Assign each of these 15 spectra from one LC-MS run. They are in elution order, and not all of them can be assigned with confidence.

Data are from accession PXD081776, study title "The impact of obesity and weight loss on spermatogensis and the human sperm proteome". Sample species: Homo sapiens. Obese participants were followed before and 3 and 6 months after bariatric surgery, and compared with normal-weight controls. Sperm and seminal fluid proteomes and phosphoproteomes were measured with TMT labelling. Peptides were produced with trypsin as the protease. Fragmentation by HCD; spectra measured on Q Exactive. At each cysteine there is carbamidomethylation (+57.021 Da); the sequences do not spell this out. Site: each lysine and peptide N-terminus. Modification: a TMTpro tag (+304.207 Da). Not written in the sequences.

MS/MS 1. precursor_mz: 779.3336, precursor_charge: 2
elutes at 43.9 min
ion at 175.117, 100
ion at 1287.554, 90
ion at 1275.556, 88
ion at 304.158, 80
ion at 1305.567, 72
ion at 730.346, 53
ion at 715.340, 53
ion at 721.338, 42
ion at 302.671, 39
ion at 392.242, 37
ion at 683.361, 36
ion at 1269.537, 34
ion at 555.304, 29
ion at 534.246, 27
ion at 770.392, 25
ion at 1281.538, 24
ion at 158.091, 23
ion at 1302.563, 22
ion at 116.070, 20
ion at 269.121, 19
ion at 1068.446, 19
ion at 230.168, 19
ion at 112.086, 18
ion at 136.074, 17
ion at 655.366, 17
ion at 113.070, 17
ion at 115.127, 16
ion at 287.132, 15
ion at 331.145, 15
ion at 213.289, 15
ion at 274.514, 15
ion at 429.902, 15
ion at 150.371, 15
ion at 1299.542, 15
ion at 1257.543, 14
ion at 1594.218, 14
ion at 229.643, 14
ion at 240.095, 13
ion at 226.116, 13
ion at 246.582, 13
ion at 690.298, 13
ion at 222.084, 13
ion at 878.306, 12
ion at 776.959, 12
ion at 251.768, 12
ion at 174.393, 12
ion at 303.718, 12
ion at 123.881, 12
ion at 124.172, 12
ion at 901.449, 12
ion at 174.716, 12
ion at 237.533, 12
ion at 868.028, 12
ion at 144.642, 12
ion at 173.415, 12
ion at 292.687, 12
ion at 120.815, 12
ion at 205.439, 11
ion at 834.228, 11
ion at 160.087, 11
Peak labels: 112.086 imm R-NH3 | 136.074 imm Y | 158.091 y1-NH3 | 175.117 y1 | 287.132 y2-NH3 | 304.158 y2 | 392.242 b1 | 555.304 b2 | 730.346 precursor-H3PO4²⁺ | 1068.446 y10-H3PO4
Proposed sequence: SYSS(ph)SSSSPER
Confidence in the match: 0.25
Competing matches: SYSSS(ph)SSSPER, 0.20; SYS(ph)SSSSSPER, 0.15; SYSSSSSS(ph)PER, 0.10
Too few site-determining ions to place the modification firmly.

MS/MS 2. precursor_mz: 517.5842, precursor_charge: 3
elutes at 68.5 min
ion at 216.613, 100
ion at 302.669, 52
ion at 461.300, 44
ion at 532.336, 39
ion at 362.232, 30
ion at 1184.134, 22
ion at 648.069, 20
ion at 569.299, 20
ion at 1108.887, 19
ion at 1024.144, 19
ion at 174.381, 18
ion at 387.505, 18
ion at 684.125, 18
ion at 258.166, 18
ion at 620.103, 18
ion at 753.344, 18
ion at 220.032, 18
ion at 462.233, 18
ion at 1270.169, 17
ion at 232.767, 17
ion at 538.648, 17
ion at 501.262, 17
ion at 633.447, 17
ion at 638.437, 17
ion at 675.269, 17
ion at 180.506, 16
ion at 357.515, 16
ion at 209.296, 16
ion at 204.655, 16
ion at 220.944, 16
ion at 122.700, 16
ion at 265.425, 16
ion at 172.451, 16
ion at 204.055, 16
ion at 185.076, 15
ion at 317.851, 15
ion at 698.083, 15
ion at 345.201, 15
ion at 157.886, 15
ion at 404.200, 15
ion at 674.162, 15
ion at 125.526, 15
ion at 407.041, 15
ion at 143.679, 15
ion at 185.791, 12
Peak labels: 362.232 b1 | 461.300 b2 | 532.336 b3 | 569.299 y5 | 753.344 y7-H3PO4
Proposed sequence: GVAPADS(ph)PEAPR
Confidence in the match: 0.90
Cleavages seen: 4 of 11 | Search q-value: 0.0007 | Organism: Homo sapiens

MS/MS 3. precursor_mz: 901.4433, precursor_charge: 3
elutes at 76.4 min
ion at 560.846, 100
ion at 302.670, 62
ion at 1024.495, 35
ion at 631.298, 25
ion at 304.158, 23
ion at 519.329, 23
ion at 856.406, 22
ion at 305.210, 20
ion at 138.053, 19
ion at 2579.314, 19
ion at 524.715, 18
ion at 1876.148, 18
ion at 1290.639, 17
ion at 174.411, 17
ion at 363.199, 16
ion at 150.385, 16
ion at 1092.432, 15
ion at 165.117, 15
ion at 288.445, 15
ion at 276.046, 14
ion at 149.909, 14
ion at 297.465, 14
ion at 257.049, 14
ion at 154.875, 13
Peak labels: 304.158 y2 | 305.210 tag ion | 519.329 b4²⁺ | 560.846 b5-H3PO4²⁺ | 631.298 y5 | 856.406 y7 | 1024.495 y9
Proposed sequence: AKTQT(ph)PPVS(ph)PAPQPTEER
Confidence in the match: 0.90
Cleavages seen: 5 of 17 | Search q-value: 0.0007 | Organism: Homo sapiens

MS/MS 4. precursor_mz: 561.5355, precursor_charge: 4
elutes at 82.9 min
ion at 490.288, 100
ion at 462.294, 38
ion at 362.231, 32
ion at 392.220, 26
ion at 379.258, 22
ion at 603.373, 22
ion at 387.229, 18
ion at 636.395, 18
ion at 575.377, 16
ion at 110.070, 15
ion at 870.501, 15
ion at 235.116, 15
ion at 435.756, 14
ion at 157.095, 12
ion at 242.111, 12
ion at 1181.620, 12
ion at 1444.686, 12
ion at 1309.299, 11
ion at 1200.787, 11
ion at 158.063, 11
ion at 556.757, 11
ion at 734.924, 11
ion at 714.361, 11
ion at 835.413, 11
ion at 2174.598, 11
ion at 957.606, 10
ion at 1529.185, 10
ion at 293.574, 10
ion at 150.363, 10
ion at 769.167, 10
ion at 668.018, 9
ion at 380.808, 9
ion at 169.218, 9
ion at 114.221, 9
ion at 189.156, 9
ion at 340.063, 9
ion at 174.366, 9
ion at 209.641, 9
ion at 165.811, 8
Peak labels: 110.070 imm H | 235.116 PH internal | 362.231 b1 | 387.229 y4²⁺ | 435.756 y5²⁺ | 462.294 a2 | 490.288 b2 | 575.377 a3 | 603.373 b3 | 636.395 y3 | 870.501 y5
Proposed sequence: GQLPS(ph)GSSQFPHGQK
Confidence in the match: 0.30
Competing matches: GQLPSGS(ph)SQFPHGQK, 0.30; GQLPSGSS(ph)QFPHGQK, 0.30
Too few site-determining ions to place the modification firmly.
Organism: Homo sapiens

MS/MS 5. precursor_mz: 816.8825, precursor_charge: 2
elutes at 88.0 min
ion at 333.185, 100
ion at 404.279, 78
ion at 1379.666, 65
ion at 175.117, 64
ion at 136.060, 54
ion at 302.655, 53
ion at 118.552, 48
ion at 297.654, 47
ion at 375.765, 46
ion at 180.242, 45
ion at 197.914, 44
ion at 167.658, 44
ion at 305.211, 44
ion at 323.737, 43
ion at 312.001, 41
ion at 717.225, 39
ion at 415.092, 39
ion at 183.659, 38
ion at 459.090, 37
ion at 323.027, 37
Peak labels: 175.117 y1 | 333.185 y3 | 404.279 b1
Proposed sequence: VIGS(ph)GCNLDSAR
Confidence in the match: 0.85
Cleavages seen: 3 of 11 | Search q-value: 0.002

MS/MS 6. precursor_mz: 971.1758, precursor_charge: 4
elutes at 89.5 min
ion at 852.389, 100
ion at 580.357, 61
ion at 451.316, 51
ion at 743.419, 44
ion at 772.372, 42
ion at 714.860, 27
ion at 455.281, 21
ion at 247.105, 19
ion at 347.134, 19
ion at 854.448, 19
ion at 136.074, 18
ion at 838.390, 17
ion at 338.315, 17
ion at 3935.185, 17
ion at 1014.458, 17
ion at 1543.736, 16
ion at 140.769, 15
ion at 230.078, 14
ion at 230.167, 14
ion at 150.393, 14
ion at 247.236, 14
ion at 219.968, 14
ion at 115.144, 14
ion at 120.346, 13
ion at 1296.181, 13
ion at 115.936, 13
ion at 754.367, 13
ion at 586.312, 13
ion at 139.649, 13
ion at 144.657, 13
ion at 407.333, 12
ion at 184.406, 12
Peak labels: 136.074 imm Y | 347.134 M(ox)AQ internal | 451.316 y1 | 455.281 b3²⁺ | 580.357 y2 | 714.860 b7²⁺ | 743.419 y3 | 772.372 b8²⁺ | 852.389 b9²⁺ | 854.448 y4-NH3 | 1014.458 b13-H3PO4²⁺ | 1543.736 b8
Proposed sequence: GKDTCEEDCPGS(ph)TMGYM(ox)AQSTQYEK
Confidence in the match: 0.40
Competing matches: GKDTCEEDCPGS(ph)TM(ox)GYMAQSTQYEK, 0.25; GKDTCEEDCPGST(ph)M(ox)GYMAQSTQYEK, 0.15; GKDTCEEDCPGSTM(ox)GYMAQS(ph)TQYEK, 0.05
Too few site-determining ions to place the modification firmly.
Organism: Homo sapiens

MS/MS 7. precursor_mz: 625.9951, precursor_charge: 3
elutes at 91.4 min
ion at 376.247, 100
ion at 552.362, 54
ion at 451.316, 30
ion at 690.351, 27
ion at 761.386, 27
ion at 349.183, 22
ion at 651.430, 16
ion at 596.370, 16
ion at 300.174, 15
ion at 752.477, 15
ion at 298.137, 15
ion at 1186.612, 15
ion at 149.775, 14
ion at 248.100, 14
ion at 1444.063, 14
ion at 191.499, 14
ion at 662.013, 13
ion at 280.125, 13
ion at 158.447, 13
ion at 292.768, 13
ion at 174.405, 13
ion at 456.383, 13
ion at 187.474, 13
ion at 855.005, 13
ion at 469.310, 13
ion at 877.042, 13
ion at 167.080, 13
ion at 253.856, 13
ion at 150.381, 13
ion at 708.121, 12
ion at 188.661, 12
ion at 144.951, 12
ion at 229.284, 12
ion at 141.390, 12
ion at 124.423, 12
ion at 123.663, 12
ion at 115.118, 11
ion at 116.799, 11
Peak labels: 376.247 b1 | 451.316 y1 | 552.362 y2 | 651.430 y3 | 690.351 b4 | 752.477 y4 | 761.386 b5
Proposed sequence: APCGAPS(ph)VTVTK
Confidence in the match: 0.98
Cleavages seen: 7 of 11 | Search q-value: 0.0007 | Organism: Homo sapiens

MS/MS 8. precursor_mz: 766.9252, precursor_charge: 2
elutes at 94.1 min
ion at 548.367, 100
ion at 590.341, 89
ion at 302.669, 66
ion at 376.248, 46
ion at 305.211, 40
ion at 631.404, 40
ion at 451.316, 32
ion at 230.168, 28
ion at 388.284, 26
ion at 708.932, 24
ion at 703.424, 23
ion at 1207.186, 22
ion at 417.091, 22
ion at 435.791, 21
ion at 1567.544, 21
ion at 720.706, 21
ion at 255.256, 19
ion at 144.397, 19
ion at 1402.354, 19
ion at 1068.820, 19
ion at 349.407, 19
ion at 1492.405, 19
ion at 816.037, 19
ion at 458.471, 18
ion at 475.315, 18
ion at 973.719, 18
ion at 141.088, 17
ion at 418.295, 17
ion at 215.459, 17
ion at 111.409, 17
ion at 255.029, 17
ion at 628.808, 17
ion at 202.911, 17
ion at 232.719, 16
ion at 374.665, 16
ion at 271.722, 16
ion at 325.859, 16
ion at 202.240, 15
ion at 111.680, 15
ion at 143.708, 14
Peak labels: 305.211 tag ion | 376.248 b1 | 451.316 y1 | 475.315 b2 | 548.367 y2 | 590.341 b3 | 631.404 y3-H3PO4 | 703.424 b4
Proposed sequence: AVDITT(ph)PK
Confidence in the match: 0.98
Cleavages seen: 6 of 7 | Organism: Homo sapiens

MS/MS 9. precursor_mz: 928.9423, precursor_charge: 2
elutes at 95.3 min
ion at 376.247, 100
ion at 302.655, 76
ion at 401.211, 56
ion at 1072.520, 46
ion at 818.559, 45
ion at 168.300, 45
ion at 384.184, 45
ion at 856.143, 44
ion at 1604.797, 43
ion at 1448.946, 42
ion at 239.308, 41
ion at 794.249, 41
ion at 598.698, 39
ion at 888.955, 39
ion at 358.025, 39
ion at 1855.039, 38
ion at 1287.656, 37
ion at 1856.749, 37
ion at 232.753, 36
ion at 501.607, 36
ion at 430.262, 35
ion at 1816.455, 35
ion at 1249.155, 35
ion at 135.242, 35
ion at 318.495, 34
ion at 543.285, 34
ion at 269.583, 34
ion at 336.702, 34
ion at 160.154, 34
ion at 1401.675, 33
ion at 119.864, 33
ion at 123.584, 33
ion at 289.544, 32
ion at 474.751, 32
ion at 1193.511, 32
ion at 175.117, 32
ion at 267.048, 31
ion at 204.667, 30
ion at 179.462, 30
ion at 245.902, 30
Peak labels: 175.117 y1 | 376.247 b1 | 384.184 y3-NH3 | 401.211 y3 | 543.285 y5 | 1072.520 y10 | 1287.656 b10-H3PO4
Proposed sequence: ALS(ph)EGEEITAAPER
Confidence in the match: 0.90
Cleavages seen: 5 of 13 | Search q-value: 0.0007 | Organism: Homo sapiens

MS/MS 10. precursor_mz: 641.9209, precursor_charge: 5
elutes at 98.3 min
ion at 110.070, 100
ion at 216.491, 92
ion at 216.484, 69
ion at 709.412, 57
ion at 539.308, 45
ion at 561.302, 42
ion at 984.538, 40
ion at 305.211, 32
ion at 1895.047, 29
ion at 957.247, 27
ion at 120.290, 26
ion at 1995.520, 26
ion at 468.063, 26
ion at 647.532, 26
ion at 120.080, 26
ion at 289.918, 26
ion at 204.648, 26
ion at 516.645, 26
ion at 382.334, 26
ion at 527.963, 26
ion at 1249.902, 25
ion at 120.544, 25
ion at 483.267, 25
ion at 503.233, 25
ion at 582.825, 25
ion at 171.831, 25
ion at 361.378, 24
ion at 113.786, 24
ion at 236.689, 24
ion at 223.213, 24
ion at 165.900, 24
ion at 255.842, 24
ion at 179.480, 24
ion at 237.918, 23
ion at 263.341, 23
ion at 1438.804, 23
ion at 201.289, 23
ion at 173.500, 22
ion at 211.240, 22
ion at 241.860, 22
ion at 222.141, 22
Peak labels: 110.070 imm H | 120.080 imm F | 539.308 b2 | 561.302 b7²⁺ | 709.412 b4 | 984.538 b6
Proposed sequence: YALGFQHALS(ph)PSTS(ph)TCKHK
Confidence in the match: 0.15
Competing matches: YALGFQHALS(ph)PS(ph)TSTCKHK, 0.15; YALGFQHALS(ph)PST(ph)STCKHK, 0.10; YALGFQHALS(ph)PSTST(ph)CKHK, 0.10
Too few site-determining ions to place the modification firmly.

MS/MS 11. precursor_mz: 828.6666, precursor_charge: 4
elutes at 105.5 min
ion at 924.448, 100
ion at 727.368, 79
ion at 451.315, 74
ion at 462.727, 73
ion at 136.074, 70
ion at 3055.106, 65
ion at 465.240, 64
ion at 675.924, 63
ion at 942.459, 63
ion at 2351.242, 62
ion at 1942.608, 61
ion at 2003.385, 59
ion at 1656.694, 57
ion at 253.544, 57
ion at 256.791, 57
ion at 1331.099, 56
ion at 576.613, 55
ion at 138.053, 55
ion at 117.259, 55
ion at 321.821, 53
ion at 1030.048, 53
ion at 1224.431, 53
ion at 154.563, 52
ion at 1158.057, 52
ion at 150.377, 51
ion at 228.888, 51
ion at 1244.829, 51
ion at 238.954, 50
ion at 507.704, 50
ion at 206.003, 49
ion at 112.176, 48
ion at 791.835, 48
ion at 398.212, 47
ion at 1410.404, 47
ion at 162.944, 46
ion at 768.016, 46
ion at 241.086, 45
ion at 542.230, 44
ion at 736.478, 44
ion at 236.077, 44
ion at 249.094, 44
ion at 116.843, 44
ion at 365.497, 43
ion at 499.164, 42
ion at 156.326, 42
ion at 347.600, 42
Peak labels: 136.074 imm Y | 451.315 y1 | 465.240 b1 | 675.924 y7-H3PO4²⁺ | 727.368 b3 | 924.448 b5-H2O | 942.459 b5
Proposed sequence: CVYQSLYM(ox)GNEPTPTKSLS(ph)K
Confidence in the match: 0.55
Competing matches: CVYQSLYM(ox)GNEPTPTKS(ph)LSK, 0.15; CVYQSLYM(ox)GNEPTPT(ph)KSLSK, 0.10
Too few site-determining ions to place the modification firmly.
Organism: Homo sapiens

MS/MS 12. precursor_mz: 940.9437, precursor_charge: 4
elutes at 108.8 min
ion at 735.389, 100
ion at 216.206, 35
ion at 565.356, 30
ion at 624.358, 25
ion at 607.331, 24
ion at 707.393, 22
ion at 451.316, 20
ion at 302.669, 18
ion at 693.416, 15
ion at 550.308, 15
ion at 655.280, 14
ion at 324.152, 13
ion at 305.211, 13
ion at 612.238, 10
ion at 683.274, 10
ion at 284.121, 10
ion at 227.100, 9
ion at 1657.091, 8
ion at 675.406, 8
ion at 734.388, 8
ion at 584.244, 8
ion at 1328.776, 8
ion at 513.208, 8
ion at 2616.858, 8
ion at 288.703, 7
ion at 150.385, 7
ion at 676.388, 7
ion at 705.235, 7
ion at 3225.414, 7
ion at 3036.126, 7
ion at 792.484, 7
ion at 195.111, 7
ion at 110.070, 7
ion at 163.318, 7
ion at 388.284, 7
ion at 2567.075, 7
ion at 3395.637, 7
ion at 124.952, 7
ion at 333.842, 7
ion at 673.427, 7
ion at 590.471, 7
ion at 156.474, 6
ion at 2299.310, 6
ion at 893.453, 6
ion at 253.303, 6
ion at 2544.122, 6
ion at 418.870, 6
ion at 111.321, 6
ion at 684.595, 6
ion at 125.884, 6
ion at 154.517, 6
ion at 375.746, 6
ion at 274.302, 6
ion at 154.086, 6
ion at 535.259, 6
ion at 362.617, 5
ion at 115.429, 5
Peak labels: 110.070 imm H | 284.121 PEG internal | 305.211 tag ion | 324.152 PPE internal | 451.316 y1 | 550.308 b3 | 565.356 y2 | 607.331 b4 | 612.238 PPEGCA internal | 675.406 y3-H2O | 676.388 y3-NH3 | 693.416 y3 | 707.393 a5 | 735.389 b5 | 792.484 y4
Proposed sequence: GTSGQPPEGCAAPTVIVS(ph)NHNLT(ph)DTVQNK
Confidence in the match: 0.25
Competing matches: GTSGQPPEGCAAPTVIVSNHNLT(ph)DT(ph)VQNK, 0.15; GTSGQPPEGCAAPT(ph)VIVS(ph)NHNLTDTVQNK, 0.15; GTSGQPPEGCAAPTVIVS(ph)NHNLTDT(ph)VQNK, 0.15
Too few site-determining ions to place the modification firmly.

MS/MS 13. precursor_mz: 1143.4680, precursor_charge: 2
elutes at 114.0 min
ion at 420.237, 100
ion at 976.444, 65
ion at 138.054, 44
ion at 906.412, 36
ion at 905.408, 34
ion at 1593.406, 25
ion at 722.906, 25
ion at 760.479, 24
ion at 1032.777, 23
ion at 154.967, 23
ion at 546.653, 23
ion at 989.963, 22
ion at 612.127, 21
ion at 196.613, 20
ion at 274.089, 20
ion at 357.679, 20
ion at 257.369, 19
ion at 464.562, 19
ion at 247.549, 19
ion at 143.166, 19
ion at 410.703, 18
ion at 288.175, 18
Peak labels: 420.237 b1 | 905.408 b6 | 906.412 b6 13C | 976.444 b7
Proposed sequence: DPGDSEAPTEEEES(ph)EALP
Confidence in the match: 0.40
Competing matches: DPGDSEAPT(ph)EEEESEALP, 0.20
Too few site-determining ions to place the modification firmly.

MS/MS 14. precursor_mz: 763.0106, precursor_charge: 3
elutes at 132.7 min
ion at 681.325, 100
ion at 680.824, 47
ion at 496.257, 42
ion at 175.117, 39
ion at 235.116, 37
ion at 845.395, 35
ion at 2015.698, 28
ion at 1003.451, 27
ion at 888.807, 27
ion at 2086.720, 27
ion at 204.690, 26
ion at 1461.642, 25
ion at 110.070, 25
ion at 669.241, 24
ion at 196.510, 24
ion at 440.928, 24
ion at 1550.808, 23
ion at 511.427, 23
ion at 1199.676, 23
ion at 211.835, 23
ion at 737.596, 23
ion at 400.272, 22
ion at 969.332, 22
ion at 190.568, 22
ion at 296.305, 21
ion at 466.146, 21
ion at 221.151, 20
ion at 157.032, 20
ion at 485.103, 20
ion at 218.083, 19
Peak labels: 110.070 imm H | 175.117 y1 | 496.257 y4 | 680.824 y10²⁺ | 845.395 y6
Proposed sequence: GPS(ph)WDPFRDWYPHSR
Confidence in the match: 0.90
Cleavages seen: 4 of 14 | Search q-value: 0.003 | Organism: Homo sapiens

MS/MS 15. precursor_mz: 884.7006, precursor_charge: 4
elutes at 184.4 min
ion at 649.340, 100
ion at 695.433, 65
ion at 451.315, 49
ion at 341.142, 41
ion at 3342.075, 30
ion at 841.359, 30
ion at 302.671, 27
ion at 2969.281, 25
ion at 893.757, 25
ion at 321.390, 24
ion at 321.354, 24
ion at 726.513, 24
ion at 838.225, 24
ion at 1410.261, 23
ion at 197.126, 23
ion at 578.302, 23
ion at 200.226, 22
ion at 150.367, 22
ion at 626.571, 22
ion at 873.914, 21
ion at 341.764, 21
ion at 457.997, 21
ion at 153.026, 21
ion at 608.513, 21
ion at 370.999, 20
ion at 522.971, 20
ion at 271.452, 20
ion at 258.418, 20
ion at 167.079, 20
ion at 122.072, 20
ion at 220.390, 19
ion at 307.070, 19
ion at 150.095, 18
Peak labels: 451.315 y1 | 578.302 b3 | 649.340 b4 | 695.433 y3
Proposed sequence: DSAAPS(ph)PIPGADNLSADPVVSPPTSIPFK
Confidence in the match: 0.55